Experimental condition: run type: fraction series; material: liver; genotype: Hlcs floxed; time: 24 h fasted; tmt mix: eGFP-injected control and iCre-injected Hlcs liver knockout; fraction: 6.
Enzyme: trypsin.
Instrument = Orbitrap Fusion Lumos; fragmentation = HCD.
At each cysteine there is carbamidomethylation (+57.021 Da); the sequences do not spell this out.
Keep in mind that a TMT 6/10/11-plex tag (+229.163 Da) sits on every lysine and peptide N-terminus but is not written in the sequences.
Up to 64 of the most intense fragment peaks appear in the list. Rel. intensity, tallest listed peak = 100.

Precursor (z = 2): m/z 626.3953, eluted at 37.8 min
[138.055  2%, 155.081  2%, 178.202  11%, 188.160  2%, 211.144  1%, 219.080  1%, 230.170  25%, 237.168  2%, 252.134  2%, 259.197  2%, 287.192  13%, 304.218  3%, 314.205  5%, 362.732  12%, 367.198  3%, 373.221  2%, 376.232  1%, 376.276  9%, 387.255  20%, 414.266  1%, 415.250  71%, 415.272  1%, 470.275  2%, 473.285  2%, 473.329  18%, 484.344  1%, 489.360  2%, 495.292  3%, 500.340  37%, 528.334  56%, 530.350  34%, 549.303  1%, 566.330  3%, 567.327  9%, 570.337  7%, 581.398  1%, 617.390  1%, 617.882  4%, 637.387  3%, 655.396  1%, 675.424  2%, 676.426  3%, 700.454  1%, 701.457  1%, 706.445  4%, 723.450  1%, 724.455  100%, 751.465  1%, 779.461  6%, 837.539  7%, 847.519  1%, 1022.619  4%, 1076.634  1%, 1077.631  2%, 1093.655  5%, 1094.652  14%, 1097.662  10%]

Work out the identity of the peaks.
[(155.081, "internal-PG"), (211.144, "internal-LP"), (230.170, "whole tag"), (252.134, "internal-PPG"), (259.197, "a1"), (287.192, "b1"), (314.205, "y4++"), (362.732, "y5++"), (376.276, "y1"), (387.255, "a2"), (415.250, "b2"), (473.329, "y2"), (500.340, "a3"), (528.334, "b3"), (530.350, "y3"), (617.390, "precursor-H2O++"), (617.882, "precursor-NH3++"), (724.455, "y5"), (751.465, "a6"), (779.461, "b6"), (837.539, "y6")]

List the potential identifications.
1) GQLPPGPK	99%

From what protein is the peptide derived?
Cytochrome P450 2F2 (Cyp2f2, P33267), residues 28 to 35.

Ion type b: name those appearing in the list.
b1, b2, b3 and b6.

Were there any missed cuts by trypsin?
It has none.